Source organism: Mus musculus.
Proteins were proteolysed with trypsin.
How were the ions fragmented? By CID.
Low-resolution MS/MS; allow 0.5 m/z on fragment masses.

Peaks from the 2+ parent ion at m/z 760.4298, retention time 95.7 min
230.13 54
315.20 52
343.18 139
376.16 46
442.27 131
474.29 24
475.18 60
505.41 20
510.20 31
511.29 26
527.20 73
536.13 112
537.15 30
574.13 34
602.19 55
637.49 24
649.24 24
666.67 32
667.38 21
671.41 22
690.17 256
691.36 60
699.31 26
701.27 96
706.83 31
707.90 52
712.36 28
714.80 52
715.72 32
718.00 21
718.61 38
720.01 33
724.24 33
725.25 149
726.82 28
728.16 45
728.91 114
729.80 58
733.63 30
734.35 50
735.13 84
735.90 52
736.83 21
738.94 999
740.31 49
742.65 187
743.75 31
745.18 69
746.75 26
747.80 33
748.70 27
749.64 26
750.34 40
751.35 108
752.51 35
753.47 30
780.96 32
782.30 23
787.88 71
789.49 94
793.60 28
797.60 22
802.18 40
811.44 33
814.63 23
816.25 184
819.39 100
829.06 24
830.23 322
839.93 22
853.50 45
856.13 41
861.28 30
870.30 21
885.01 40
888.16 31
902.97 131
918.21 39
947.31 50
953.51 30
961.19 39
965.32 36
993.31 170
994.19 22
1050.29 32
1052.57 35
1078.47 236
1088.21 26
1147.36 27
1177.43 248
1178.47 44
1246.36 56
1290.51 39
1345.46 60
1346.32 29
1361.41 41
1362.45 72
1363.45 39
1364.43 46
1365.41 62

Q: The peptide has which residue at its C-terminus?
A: R (arginine).

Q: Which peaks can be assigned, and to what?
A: 830.23 [b5], 690.17 [y6], 1177.43 [y10], 1078.47 [y9], 993.31 [b6], 343.18 [b1], 442.27 [b2], 751.35 [prec-H2O²⁺], 819.39 [y7], 701.27 [b4], 527.20 [y5], 1345.46 [b10], 691.36 [y6 M+1], 602.19 [b3], 315.20 [a1], 1178.47 [y10 M+1], 574.13 [a3], 510.20 [y5-NH3], 1346.32 [b10 M+1], 1147.36 [b8], 994.19 [b6 M+1]

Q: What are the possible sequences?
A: [TMT6plex]-LVC[Carbamidomethyl]VEYPGVVR - 0.99

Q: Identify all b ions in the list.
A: b1, b2, b3, b4, b5, b6, b8 and b10.

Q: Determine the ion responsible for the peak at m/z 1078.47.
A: Ion y9 is the peak at m/z 1078.47: the last 9 residues (CVEYPGVVR), charge 1+.